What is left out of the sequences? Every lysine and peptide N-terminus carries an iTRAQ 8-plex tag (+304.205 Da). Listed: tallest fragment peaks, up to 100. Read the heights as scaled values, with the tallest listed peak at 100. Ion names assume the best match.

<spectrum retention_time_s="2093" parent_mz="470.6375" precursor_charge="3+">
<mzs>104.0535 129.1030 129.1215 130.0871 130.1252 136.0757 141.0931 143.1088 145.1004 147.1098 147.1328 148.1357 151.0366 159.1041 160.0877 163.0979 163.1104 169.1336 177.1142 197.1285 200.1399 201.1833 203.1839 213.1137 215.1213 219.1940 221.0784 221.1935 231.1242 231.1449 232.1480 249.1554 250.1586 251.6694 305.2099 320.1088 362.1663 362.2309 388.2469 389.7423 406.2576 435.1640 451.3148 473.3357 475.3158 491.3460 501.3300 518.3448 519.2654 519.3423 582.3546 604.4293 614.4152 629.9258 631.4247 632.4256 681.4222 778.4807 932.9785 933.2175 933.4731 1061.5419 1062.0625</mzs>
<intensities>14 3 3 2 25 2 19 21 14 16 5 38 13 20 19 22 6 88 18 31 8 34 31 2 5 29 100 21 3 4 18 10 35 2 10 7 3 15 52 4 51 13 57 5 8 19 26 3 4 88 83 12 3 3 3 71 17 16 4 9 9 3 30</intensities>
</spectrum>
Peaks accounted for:
* 451.3148 = y1
* 582.3546 = y2
* 681.4222 = y3
* 778.4807 = y4
* 389.7423 = y4²⁺
* 406.2576 = b1
* 519.3423 = b2
* 632.4256 = b3
* 501.3300 = b2-H2O
* 614.4152 = b3-H2O
* 491.3460 = a2
* 604.4293 = a3
* 104.0535 = Imm-M
* 305.2099 = cleaved tag
Proposed sequence: TLLPVMK - 0.99
Precursor error: -2.2 ppm
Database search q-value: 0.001

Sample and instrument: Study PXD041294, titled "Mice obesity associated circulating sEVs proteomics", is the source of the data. Experimental condition: organism: Mus musculus; strain: C57BL/6; material: circulating small extracellular vesicles from blood; extract: ultracentrifugation-purified small extracellular vesicles, tryptic peptides; diet: control diet and high fat diet samples mixed (iTRAQ). The digestion used trypsin. The measurements were made on Q Exactive.